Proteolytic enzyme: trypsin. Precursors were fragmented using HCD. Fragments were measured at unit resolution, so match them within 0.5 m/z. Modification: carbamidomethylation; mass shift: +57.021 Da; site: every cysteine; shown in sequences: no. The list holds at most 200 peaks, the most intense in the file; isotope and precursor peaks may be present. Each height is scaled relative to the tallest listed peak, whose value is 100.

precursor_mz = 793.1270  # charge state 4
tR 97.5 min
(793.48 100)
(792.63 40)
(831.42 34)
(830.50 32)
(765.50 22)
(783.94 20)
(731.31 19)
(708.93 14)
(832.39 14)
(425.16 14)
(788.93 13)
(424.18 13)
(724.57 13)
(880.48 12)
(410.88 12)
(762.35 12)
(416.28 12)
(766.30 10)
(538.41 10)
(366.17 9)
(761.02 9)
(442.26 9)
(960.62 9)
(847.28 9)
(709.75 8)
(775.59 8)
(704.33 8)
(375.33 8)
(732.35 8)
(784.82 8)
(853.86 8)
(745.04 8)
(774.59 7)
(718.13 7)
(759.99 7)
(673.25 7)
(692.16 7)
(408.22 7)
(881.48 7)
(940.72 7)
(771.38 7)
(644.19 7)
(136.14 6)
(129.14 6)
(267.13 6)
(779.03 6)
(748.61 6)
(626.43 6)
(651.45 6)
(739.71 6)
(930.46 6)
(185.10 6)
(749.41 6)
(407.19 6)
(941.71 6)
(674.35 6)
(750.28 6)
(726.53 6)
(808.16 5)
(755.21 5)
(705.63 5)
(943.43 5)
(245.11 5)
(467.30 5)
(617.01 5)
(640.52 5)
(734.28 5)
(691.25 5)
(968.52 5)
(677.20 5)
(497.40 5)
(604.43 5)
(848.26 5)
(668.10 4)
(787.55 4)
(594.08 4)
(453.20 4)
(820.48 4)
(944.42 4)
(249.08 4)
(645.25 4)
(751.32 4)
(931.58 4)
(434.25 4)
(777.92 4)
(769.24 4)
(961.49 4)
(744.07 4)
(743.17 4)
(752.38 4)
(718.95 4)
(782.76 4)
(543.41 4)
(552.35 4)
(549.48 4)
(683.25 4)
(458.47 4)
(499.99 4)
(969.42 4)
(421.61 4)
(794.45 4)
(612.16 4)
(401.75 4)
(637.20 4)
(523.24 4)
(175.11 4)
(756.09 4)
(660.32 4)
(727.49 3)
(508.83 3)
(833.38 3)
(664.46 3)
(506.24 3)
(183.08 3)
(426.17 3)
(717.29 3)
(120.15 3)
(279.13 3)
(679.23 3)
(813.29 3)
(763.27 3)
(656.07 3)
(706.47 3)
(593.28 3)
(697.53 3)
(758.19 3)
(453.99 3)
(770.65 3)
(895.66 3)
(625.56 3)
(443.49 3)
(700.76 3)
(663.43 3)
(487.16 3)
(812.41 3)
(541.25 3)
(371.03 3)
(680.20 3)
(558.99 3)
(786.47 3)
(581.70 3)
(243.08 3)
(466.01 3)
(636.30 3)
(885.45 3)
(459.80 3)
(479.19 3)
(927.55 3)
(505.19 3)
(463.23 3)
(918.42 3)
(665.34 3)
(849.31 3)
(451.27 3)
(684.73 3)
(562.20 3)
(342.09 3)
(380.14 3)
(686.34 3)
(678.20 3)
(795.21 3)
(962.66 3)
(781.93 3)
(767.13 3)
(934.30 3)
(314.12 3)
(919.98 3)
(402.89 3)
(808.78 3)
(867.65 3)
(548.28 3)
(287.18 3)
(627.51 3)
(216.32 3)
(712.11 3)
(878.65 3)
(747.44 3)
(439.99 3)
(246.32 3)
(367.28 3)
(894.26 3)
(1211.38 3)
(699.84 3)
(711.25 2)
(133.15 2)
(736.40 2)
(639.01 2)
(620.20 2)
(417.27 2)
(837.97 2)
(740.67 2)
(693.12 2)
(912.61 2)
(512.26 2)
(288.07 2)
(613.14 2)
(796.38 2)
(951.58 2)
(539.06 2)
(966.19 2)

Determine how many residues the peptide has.
The peptide has 27 residues.

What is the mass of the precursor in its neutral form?
From (m/z − 1.00728) × 4 we get 3168.479 Da.

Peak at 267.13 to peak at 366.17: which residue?
Gap 99.04: valine (V), residue mass 99.07.

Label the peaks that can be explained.
175.11 → y1 +R
442.26 → y4 +APV
686.34 → y6 +ED
708.93 → y12++
765.50 → y13++ +L
880.48 → y15++ +VM
960.62 → y16++ +C
267.13 → b2 +EH
366.17 → b3 +V
612.16 → b5 +FV
820.48 → b7 +HA
410.88 → b7++
424.18 → y4-H2O
731.31 → b6-H2O
788.93 → precursor-H2O++++
120.15 → immonium F
367.28 → b3 iso1
732.35 → b6-H2O iso1

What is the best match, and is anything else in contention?
EHVFVHAITSECVMLACEVDREDAPVR (confidence 99%)

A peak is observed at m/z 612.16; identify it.
m/z 612.16 represents b5, namely the first 5 residues (EHVFV), charge 1+.

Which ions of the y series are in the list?
y1, y4, y6, y12, y13, y15 and y16.

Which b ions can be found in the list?
b2, b3, b5 and b7.